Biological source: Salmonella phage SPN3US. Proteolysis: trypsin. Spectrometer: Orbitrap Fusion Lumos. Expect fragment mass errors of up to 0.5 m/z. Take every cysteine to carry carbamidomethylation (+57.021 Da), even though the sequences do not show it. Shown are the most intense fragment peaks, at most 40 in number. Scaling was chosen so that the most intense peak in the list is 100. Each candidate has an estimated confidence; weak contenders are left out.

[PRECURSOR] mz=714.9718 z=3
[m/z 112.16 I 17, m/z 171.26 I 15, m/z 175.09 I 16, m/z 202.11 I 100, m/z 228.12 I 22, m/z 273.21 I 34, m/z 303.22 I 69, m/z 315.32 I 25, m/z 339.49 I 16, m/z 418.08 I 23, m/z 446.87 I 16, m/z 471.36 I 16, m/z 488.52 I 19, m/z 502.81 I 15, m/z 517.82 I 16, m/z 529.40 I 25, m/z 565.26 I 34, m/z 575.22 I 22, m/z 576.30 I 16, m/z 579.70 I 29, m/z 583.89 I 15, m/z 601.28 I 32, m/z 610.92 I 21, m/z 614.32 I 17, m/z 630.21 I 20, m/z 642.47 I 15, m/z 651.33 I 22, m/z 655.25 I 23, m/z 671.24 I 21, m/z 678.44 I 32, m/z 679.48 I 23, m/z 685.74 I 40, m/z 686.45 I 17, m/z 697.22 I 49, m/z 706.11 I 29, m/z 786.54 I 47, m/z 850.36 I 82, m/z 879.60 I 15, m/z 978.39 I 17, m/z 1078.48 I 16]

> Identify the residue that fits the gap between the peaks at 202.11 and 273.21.
For a gap of 71.10, the match is alanine (A), with residue mass 71.04.

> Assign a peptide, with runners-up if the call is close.
SNASGASNTSSSNQGDIM[+15.9949]DQR (prob. 0.99)

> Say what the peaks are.
175.09 (y1+ +R); 303.22 (y2+ +Q); 418.08 (y3+ +D); 565.26 (y4+ +M[+15.9949]); 678.44 (y5+ +I); 850.36 (y7+ +GD); 978.39 (y8+ +Q); 202.11 (b2+ +SN); 273.21 (b3+ +A); 575.22 (b7+); 671.24 (b8-H2O+)

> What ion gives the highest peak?
It is b2+ at m/z 202.11: the first 2 residues (SN), charge 1+.

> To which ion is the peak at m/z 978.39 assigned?
It is y8+ at m/z 978.39: the last 8 residues (QGDIMDQR), charge 1+.